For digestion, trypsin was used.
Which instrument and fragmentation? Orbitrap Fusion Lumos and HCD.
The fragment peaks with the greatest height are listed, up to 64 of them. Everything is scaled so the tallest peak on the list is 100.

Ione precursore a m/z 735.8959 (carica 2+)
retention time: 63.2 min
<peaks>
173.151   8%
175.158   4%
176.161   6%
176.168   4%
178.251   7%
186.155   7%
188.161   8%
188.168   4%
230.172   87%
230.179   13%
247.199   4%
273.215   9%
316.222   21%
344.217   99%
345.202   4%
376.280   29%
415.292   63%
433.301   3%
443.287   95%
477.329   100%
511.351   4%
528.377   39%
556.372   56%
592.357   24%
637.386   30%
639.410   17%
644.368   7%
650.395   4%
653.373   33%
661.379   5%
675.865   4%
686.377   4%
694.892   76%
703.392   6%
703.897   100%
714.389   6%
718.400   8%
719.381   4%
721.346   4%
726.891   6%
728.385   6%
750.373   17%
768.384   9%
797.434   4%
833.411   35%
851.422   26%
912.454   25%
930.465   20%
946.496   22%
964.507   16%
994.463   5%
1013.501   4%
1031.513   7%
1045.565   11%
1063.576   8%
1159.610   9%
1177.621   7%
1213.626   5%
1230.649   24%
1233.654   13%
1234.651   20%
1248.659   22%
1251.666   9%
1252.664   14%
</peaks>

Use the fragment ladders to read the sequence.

The uncharged mass of the precursor at m/z 735.8959 (2+) is 1469.777 Da.

y series, reading in from the C-terminus, initial value water plus a proton (19.018):
y1 376.280: +357.262 = K(+229.16)
y2 477.329: +101.049 = T
y3 592.357: +115.028 = D
Last y -> MH+ (whole peptide): 878.43 = an unread stretch

b ladder, read from the N-terminal end, beginning with a proton (1.007):
b1 344.217: +343.210 = N with the terminal +229.16
b2 443.287: +99.070 = V
b3 556.372: +113.085 = L/I
b? 994.463: +438.091 = an unread stretch
MH+ less water exceeds the last b ion by 458.31, corresponding to perhaps K(+229.16) + T (order unknown)

Joining the ladders at b 556.372 and y 592.357: 323.06 = an unread stretch

Result: [TMT6plex]-NVL[323.06]DTK[TMT6plex], incomplete where a mass is shown. Each L may be isoleucine.

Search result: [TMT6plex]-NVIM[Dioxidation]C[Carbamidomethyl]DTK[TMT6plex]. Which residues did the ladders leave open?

M[Dioxidation]C[Carbamidomethyl] accounts for the 323.06 gap (calc. 323.061).
Calculated mass 1469.762 Da; observed 1469.777 Da.

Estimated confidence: fairly high
Annotated peaks: y2 at 477.329; b1 at 344.217; b2 at 443.287; tag ion at 230.172; a2 at 415.292; b3 at 556.372; a3 at 528.377; y1 at 376.280; y3 at 592.357; a1 at 316.222; precursor-H2O(2+) at 726.891; b6 at 994.463